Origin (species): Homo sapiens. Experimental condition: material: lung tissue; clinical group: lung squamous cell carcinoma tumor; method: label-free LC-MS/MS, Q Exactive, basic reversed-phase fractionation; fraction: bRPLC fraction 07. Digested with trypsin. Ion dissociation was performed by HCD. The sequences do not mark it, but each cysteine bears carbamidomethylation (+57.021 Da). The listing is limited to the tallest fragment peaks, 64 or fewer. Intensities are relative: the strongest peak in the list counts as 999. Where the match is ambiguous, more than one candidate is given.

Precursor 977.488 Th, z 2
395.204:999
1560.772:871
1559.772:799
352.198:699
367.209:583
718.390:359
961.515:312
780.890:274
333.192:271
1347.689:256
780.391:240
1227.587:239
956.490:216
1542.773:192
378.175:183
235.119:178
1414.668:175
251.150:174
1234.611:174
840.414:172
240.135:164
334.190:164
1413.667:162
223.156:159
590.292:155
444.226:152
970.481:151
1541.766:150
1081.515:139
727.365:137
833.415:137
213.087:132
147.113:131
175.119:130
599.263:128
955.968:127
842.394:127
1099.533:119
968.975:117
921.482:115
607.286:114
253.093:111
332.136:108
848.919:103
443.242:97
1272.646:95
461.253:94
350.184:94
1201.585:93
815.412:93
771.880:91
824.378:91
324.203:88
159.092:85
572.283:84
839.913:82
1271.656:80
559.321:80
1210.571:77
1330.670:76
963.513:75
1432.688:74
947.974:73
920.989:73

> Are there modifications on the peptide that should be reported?
Yes. Modification list: carbamylation on the N-terminus.

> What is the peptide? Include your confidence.
[Carbamyl]-TLHPDLGTDKDKEQWK
Estimated confidence: 99%

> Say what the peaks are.
147.113	y(1)
159.092	W immonium
213.087	int(PD)
223.156	int(LH-CO)
235.119	int(HP)
240.135	b(2)-H2O
251.150	int(LH)
333.192	y(2)
367.209	a(3)
395.204	b(3)
443.242	y(3)-H2O
444.226	y(3)-NH3
461.253	y(3)
572.283	y(4)-H2O
590.292	y(4)
607.286	b(5)
718.390	y(5)
771.880	y(13)-NH3(2+)
780.391	y(13)(2+)
780.890	y(13)(2+) iso1
815.412	y(6)-H2O
833.415	y(6)
839.913	y(14)-H2O(2+)
840.414	y(14)-NH3(2+)
848.919	y(14)(2+)
961.515	y(7)
968.975	precursor-NH3(2+)
1234.611	y(10)
1330.670	y(11)-NH3
1347.689	y(11)
1541.766	y(13)-H2O
1542.773	y(13)-H2O iso1
1559.772	y(13)
1560.772	y(13) iso1

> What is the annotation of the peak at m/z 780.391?
Identity of m/z 780.391: y(13)(2+) - the last 13 residues (PDLGTDKDKEQWK), charge 2+.

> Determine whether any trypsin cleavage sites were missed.
2: after K10 and K12.

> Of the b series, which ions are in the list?
b3 and b5.